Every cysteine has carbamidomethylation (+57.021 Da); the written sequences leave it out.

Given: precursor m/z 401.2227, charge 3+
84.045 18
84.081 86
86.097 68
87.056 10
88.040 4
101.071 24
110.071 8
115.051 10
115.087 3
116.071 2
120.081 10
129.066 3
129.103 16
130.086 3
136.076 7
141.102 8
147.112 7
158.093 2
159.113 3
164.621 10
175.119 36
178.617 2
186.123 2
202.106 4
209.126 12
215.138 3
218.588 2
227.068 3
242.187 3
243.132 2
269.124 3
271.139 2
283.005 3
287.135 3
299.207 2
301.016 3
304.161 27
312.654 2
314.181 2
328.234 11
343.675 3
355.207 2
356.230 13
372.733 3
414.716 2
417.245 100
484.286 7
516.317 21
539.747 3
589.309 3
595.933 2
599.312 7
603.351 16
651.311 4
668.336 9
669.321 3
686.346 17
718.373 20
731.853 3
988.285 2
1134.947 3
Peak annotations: 84.045 [imm E-H2O], 86.097 [imm L/I], 88.040 [imm D], 101.071 [imm Q], 158.093 [y1-NH3], 175.119 [y1], 178.617 [b2²⁺], 209.126 [y3²⁺], 215.138 [int(LE-CO)], 243.132 [int(LE)], 287.135 [y2-NH3], 304.161 [y2], 328.234 [a2], 343.675 [b5²⁺], 356.230 [b2], 414.716 [y7-H2O²⁺], 417.245 [y3], 484.286 [b3], 516.317 [y4], 599.312 [b4], 603.351 [y5], 668.336 [b5-H2O], 669.321 [b5-NH3], 686.346 [b5], 718.373 [y6]
First choice: K[GG]LQDSVLER (confidence 0.99)
Mods: a diglycine remnant of ubiquitin on K1
Error: +0.0 ppm
Matched intensity: 64%
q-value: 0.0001
Measured neutral mass: 1200.646 Da

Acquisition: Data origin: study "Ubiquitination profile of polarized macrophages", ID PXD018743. Sample source (organism): Mus musculus. Proteolysis was carried out with trypsin. Mass spectrometer: Q Exactive. Fragmentation method: HCD.